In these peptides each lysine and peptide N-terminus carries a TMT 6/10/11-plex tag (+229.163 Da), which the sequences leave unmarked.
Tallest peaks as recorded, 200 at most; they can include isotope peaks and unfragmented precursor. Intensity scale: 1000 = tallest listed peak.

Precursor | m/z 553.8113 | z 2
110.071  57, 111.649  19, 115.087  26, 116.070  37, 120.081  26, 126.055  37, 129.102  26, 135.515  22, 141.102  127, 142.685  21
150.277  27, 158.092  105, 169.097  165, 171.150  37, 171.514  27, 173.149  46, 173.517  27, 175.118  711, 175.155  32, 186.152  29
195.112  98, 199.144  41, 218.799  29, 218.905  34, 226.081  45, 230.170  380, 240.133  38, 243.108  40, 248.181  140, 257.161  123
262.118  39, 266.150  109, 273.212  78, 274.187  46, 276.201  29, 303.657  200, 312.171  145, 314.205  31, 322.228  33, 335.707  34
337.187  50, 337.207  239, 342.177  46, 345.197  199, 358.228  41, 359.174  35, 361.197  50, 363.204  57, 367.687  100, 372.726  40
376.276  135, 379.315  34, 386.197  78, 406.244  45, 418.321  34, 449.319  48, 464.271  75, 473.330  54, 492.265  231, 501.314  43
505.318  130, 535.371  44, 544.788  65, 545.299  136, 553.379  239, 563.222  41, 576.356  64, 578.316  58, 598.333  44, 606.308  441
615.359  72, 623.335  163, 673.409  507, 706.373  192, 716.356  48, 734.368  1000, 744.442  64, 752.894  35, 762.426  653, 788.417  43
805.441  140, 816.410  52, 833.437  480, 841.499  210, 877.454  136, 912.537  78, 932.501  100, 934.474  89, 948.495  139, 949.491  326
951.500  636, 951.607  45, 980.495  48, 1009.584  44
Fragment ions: y1 at 175.118, y2 at 274.187, y4 at 501.314, y5 at 615.359, y6 at 762.426, b1 at 345.197, b2 at 492.265, b3 at 606.308, b4 at 734.368, b5 at 833.437, b6 at 932.501, y1-NH3 at 158.092, y2-NH3 at 257.161, y5-NH3 at 598.333, b4-H2O at 716.356, b5-NH3 at 816.410, a2 at 464.271, a3 at 578.316, a4 at 706.373, a5 at 805.441, p-NH3²⁺ at 545.299, int VV-CO at 171.150, int VV at 199.144, int NQ at 243.108, int FN at 262.118, int NQV at 342.177, imm(F) at 120.081, tag ion at 230.170
Leading candidate: DFNQVVR
Est. probability: 99%
Next best: none found
Modified residues: only the fixed ones
Error: -0.2 ppm
Share of listed intensity explained: 48%
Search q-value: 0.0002
Source protein: Mitogen-activated protein kinase kinase kinase kinase (MAP4K3, A0A8C0TRI9)
Residues: 758-764
Organism: Canis lupus
Measured neutral mass: 1105.608 Da

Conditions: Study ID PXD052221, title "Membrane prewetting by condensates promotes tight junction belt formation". The sample was sourced from Canis lupus familiaris. Experimental condition: strain: MDCK-II. enzyme=trypsin. Acquired on Orbitrap Fusion Lumos.